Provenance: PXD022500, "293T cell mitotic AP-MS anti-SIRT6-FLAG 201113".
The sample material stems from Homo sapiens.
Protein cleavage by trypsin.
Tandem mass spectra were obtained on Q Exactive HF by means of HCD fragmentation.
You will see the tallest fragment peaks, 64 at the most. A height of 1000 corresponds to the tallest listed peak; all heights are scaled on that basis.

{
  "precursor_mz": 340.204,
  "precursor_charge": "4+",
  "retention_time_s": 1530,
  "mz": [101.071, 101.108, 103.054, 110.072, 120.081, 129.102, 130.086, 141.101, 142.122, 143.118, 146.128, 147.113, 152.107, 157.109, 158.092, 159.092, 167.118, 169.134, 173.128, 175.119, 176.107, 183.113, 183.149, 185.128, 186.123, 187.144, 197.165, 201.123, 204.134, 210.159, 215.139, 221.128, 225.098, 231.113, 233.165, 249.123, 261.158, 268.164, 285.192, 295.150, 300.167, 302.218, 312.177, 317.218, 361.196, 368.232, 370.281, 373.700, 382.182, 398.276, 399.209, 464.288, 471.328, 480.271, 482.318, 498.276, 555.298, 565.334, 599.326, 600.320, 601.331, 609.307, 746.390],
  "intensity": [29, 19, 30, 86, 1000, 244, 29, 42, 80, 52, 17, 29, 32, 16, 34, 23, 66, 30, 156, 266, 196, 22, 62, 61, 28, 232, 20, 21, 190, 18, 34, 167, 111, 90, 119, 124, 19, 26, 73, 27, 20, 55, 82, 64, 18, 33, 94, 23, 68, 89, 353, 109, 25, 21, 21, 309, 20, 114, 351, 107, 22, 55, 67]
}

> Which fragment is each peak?
y1 +R (175.119), y2 +H (312.177), y3 +S (399.209), y4 +V (498.276), y5 +T (599.326), y5 2+ (300.167), y6 +F (746.390), y6 2+ (373.700), b3 +KVG (285.192), b4 +I (398.276), y1-H2O (157.109), y1-NH3 (158.092), y2-NH3 (295.150), y3-NH3 (382.182), y4-H2O (480.271), b2-H2O (210.159), b3-NH3 (268.164), a1 (101.108), a4 (370.281), internal TV-CO (173.128), internal TV-H2O (183.113), internal IT-CO (187.144), internal TV (201.123), internal IT (215.139), internal FT-CO (221.128), internal SH (225.098), internal FT-H2O (231.113), internal LF-CO (233.165), internal FT (249.123), internal LF (261.158), imm. H (110.072), imm. F (120.081)

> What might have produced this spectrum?
KVGITLFTVSHR, 0.99

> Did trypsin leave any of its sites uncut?
Count: 1. Location: after K1.

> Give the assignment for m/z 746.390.
The peak at m/z 746.390 is the ion y6, which here means the last 6 residues (FTVSHR), charge 1+.

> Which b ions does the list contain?
b3 and b4.

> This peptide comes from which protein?
ATP-binding cassette sub-family D member 3 (ABCD3, P28288), residues 615 to 626.